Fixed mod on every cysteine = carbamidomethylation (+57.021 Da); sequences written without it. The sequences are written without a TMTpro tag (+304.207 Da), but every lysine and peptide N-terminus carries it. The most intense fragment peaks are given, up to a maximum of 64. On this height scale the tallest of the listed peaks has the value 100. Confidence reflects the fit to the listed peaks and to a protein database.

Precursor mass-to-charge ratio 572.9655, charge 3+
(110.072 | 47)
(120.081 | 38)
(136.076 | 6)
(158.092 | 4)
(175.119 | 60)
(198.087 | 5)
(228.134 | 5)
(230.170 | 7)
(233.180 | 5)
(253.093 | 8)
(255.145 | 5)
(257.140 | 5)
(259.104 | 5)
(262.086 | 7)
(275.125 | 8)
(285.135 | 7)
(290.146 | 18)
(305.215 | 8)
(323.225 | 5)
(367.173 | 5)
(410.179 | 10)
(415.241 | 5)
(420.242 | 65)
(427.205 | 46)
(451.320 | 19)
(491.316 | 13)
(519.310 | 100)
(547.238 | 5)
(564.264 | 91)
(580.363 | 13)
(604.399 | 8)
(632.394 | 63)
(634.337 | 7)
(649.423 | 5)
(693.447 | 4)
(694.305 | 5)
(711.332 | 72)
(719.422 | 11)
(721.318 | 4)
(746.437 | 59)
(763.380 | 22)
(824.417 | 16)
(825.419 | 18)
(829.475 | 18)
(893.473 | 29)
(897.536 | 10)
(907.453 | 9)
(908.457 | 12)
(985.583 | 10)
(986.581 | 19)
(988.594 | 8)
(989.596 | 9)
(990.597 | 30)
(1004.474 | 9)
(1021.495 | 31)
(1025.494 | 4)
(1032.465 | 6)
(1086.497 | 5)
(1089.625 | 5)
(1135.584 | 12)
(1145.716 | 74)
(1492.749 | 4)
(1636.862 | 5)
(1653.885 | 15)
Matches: {"DVINM[Oxidation]LFHHDR": 0.99}
PTMs: oxidation on M5
Molecular formula: C69[13C]7H118N20[15N]2O21S
Theoretical neutral mass: 1715.8738 Da
Matched intensity: 71%
Residues the ladder does not order: none
Assignments: 110.07 [imm. H]; 120.08 [imm. F]; 158.09 [y1-NH3]; 175.12 [y1]; 228.13 [int. IN]; 253.09 [int. HD]; 257.14 [int. FH-CO]; 262.09 [int. NM[Oxidation]]; 275.13 [int. HH]; 285.14 [int. FH]; 290.15 [y2]; 305.22 [intact tag]; 410.18 [y3-NH3]; 420.24 [b1]; 427.21 [y3]; 491.32 [a2]; 519.31 [b2]; 547.24 [y4-NH3]; 564.26 [y4]; 604.40 [a3]; 632.39 [b3]; 694.31 [y5-NH3]; 711.33 [y5]; 746.44 [b4]; 763.38 [b10-NH3(2+)]; 824.42 [y6]; 829.48 [b5-CH4SO]; 893.47 [b5]; 907.45 [y7-CH4SO]; 1021.50 [y8-CH4SO]; 1089.63 [b7-CH4SO]

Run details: The sample was sourced from Python bivittatus. The proteins underwent trypsin digestion. Source instrument: Q Exactive HF-X. Fragments with a clear isotope pattern were recalculated as singly charged ions.